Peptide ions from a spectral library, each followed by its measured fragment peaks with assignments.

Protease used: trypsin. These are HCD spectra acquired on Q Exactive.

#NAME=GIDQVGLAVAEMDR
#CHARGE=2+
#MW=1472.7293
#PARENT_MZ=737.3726
M/Z;Relative intensity;assignment
961.478;999;y9
791.374;350;y7
244.093;286;internal-DQ
1060.549;258;y10
720.338;219;y6
621.267;215;y5
904.456;165;y8
421.187;120;y3
286.141;119;b3
242.150;103;internal-GLA
468.246;82;
550.229;72;y4
353.220;71;
303.167;67;
1303.626;60;y12
725.324;60;
414.197;59;b4
273.119;56;y2-17
227.067;54;
400.182;32;internal-DQVG
1068.459;30;
383.158;29;
229.119;27;internal-ID
298.140;26;
183.113;26;
197.165;26;
341.220;25;internal-VGLA
343.163;23;internal-DQV
404.162;23;y3-17
1171.578;21;y11-17
226.083;21;
1491.432;20;
604.241;20;y5-17
191.119;20;
840.340;20;
963.472;20;
200.141;18;internal-QV-28
381.216;18;
944.457;18;y9-17
532.759;18;
285.087;18;
308.125;18;
357.215;17;
340.185;17;
228.135;17;internal-QV
954.435;17;
197.129;17;
969.823;16;
225.160;16;
355.161;16;
315.202;16;
566.845;16;
485.276;16;
357.176;16;internal-IDQ
597.860;15;
496.238;15;b5-17
313.222;14;
410.239;14;
315.314;13;
302.112;12;
285.211;12;
282.149;12;
209.056;12;
227.209;11;
//
Confidence in the match: very high, 99%

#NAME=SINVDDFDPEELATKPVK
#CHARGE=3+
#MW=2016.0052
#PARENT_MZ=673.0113
M/Z;Relative intensity;assignment
1111.637;999;y10
186.124;995;
343.235;884;y3
201.124;835;b2
556.323;613;y10(2+)
315.169;508;b3
227.103;506;
356.144;450;internal-PEE
214.119;440;
666.730;408;
783.380;367;
786.429;328;
661.071;305;
643.414;303;y6
199.108;270;
769.405;268;
215.140;253;
572.375;253;y5
228.136;248;
229.119;246;
756.500;227;y7
263.104;225;
230.150;214;
235.107;211;
211.144;209;
231.061;193;
1014.573;136;y9
469.228;131;internal-PEEL
185.165;131;
378.131;130;internal-DDF
541.243;127;
857.511;126;
931.574;123;
197.129;122;
639.059;122;
903.972;122;
493.160;122;internal-DDFD
240.099;118;
215.102;117;
187.145;116;
300.156;116;
540.268;115;internal-PEELA
183.149;115;
616.320;113;
588.341;111;
471.171;108;internal-DPEE
615.380;108;
643.829;107;
716.385;107;
212.103;105;
230.077;105;
595.784;101;
243.135;100;
794.394;100;
744.430;99;
185.056;99;
764.964;99;
885.544;98;y8
1101.518;95;
244.093;94;
185.129;92;
217.137;92;
623.302;91;
321.177;91;
//
Confidence in the match: very high, 99%

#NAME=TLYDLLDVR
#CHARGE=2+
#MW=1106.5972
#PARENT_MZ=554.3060
M/Z;Relative intensity;assignment
187.144;999;a2
274.188;906;y2
670.389;621;
783.471;515;
211.144;433;
183.149;426;
893.474;405;y7
615.384;345;y5
802.444;296;
896.557;284;
215.139;274;b2
730.416;191;y6
277.137;185;
199.180;159;
588.312;148;
613.367;148;
324.230;130;
417.246;114;
197.128;107;b2-18
430.231;101;
268.166;99;
701.394;93;b6-18
632.837;93;
305.132;92;
392.183;89;internal-LYD
745.917;87;
516.315;87;
948.526;81;
300.156;74;
185.092;73;
310.213;72;
949.512;72;
329.183;70;
381.251;69;
279.098;65;
201.124;64;
313.152;63;
689.376;62;
342.202;62;internal-DLL
389.217;61;y3
249.160;61;
218.150;57;
187.109;56;
201.087;56;
263.141;51;
511.279;51;
518.775;37;
185.128;37;
372.190;37;y3-17
341.183;36;
257.161;36;y2-17
474.268;35;
331.163;35;
993.609;34;
502.300;34;y4
534.214;34;
493.280;33;
227.176;32;
388.172;31;
569.405;31;
299.173;31;
440.255;31;
653.364;31;
547.779;30;
//
Confidence in the match: very high, 99%